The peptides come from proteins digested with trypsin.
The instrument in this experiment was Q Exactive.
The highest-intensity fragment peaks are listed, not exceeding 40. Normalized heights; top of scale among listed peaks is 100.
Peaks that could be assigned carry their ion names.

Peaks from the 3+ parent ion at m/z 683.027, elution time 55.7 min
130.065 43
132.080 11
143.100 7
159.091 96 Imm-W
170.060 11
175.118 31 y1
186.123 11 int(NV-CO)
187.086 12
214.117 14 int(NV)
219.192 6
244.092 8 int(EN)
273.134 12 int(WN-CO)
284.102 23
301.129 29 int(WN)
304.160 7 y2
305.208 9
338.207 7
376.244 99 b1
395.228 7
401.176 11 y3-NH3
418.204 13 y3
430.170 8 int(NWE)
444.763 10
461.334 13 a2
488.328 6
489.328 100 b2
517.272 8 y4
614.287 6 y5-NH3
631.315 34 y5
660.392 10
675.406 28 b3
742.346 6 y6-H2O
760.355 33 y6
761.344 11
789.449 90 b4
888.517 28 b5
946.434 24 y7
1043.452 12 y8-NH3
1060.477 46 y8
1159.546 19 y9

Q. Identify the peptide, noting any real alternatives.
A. [+304.2054]-AIWNVVNWENVNER [secure, 99%]

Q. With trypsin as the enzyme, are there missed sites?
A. No missed cleavages.

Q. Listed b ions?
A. b1, b2, b3, b4 and b5.